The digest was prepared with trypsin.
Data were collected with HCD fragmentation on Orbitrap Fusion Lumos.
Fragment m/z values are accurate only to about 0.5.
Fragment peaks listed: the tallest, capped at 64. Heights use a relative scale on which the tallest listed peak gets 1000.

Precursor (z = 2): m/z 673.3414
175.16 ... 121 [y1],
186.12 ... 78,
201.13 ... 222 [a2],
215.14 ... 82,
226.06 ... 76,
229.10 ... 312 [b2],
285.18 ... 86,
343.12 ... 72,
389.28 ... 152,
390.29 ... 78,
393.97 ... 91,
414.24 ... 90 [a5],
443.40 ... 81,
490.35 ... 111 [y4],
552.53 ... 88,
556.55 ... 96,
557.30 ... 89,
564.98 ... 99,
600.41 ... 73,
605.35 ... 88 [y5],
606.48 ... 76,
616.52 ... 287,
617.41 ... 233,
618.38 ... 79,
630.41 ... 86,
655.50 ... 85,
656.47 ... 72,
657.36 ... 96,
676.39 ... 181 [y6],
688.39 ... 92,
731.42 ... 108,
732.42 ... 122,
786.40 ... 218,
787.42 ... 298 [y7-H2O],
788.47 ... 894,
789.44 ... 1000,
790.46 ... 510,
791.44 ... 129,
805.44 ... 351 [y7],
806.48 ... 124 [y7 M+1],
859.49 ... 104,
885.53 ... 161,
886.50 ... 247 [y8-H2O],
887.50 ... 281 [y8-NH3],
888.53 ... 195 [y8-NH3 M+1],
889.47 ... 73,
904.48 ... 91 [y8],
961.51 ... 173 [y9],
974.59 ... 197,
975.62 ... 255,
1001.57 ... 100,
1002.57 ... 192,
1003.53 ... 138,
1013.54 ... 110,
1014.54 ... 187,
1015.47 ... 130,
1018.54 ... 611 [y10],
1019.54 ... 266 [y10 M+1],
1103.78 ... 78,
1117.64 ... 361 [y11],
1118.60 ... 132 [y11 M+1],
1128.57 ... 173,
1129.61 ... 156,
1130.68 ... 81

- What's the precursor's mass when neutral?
  Multiplying (m/z − 1.00728) by 2 gives a neutral mass of 1344.668 Da.

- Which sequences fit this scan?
  VEVGGVEADMAIR
ID confidence: 99%
Alternatives: -

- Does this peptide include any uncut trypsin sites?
  It has none.

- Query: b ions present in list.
  b2.

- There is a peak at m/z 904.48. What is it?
  The signal at m/z 904.48 corresponds to y8, namely the last 8 residues (VEADMAIR), charge 1+.

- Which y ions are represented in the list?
  y1, y4, y5, y6, y7, y8, y9, y10 and y11.